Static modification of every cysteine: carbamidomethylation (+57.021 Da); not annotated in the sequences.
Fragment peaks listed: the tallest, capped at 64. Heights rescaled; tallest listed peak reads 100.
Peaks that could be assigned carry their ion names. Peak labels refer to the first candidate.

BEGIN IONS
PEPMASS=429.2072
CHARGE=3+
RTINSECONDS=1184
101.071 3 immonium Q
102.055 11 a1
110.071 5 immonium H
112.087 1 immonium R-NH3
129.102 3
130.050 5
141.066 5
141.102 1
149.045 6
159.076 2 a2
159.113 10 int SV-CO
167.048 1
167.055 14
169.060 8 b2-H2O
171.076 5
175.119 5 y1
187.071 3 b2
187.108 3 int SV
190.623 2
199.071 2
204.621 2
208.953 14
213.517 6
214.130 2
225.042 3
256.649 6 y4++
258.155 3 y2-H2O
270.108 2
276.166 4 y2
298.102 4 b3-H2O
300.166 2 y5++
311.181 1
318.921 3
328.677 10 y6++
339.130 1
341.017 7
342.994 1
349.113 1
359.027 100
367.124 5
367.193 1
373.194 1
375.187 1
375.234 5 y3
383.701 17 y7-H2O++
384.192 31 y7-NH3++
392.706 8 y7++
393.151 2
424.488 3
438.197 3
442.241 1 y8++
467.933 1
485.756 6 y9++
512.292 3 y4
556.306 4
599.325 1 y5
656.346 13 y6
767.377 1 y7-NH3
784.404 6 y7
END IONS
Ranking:
* EGESVQGSHVTR - 0.99
Modifications: none
Elemental formula: C51H84N18O21
Error: -4.7 ppm
Matched intensity: 45%
Bond coverage: 10 of 11
Source protein: SEC14-like protein 1 (Sec14l1, A8Y5H7)
Residues: 616-627
Taxon: Mus musculus
Neutral mass: 1284.600 Da
Stretches of unproven order: E1-G2

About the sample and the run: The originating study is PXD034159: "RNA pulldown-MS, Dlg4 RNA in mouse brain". The sample derives from Mus musculus. Recorded for this sample: material: brain lysate; extract: RNA pulldown eluate (biotin elution). The peptides come from proteins digested with trypsin. Data were collected on Q Exactive HF.